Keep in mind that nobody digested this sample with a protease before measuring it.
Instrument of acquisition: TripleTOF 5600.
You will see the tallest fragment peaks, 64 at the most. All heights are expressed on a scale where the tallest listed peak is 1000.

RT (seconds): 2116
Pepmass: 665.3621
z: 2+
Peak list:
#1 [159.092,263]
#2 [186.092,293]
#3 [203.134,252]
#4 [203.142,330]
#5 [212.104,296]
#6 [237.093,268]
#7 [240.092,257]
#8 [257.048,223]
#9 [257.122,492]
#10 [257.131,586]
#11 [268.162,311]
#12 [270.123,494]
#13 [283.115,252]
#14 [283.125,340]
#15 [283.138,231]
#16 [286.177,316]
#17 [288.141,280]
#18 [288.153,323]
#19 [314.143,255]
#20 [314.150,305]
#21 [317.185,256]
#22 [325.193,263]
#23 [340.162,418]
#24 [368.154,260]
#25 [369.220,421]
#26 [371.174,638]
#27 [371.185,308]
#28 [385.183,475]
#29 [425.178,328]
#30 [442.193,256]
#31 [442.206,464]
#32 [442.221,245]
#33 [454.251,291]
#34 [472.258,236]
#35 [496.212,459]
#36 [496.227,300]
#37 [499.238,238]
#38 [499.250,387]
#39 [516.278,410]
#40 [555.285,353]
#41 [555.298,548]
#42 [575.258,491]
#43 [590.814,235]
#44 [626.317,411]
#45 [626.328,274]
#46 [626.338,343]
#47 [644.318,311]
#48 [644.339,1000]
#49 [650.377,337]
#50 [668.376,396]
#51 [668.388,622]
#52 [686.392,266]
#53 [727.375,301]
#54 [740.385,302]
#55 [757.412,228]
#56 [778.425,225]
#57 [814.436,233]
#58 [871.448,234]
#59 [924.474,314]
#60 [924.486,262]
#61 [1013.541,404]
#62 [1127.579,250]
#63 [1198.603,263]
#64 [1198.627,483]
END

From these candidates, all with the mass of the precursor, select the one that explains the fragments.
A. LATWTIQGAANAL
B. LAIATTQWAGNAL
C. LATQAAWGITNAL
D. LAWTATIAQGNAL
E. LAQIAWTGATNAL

Answer: A
b and y ions with a match: 13 for A, 5 for B, 6 for C, 9 for D and 5 for E.

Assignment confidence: 0.99
Annotation: {"W immonium": 159.09, "y2+": 203.14, "internal-QGA": 257.12, "b3-H2O+": 268.16, "b3+": 286.18, "internal-GAAN": 314.15, "y3+": 317.19, "y4-NH3+": 371.19, "y5-NH3+": 442.22, "b4-H2O+": 454.25, "b4+": 472.26, "y6-NH3+": 499.25, "y6+": 516.28, "b5-H2O+": 555.30, "y7+": 644.34, "b6-H2O+": 668.38, "b6+": 686.39, "y8-NH3+": 740.39, "y8+": 757.41, "b7+": 814.44, "b8+": 871.45, "b9-H2O+": 924.49, "b10+": 1013.54, "b11+": 1127.58, "b12+": 1198.63}